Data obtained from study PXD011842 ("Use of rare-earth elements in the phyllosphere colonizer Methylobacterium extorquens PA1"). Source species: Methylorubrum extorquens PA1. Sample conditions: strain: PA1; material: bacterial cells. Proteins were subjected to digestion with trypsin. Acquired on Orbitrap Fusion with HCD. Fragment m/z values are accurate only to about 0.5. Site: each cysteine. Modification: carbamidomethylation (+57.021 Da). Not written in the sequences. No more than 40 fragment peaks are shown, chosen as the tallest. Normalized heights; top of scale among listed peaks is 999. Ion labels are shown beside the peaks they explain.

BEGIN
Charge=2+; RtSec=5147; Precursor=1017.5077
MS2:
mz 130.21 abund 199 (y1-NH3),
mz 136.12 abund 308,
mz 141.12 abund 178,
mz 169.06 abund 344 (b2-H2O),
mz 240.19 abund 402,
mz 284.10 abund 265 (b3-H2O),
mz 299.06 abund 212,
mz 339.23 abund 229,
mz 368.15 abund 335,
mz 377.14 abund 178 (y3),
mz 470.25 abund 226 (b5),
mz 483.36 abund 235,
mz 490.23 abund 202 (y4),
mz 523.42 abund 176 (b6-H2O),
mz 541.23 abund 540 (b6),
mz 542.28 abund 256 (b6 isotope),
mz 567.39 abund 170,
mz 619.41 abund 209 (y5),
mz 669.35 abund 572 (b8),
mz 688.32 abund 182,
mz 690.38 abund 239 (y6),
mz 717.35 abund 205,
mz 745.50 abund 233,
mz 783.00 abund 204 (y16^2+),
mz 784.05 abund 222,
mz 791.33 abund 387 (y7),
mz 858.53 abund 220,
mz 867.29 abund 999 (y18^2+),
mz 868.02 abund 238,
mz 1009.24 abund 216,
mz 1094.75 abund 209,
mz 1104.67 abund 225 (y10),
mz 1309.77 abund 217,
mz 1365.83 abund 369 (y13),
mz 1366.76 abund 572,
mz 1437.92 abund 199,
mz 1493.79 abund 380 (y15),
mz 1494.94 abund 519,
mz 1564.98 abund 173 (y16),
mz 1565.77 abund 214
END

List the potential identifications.
VSDPAAGAGGFEALTAELTEK
Reliability: 0.99
Other contenders: none

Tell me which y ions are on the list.
y3, y4, y5, y6, y7, y10, y13, y15, y16 and y18.

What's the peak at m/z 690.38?
m/z 690.38 is identified as y6, representing the last 6 residues (AELTEK), charge 1+.

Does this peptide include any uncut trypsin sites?
No site was missed.

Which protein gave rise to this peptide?
Methylmalonyl-CoA beta subunit (mcmB, A0A2N9ARV5), residues 385 to 405 (other genes whose proteins hold it: 1).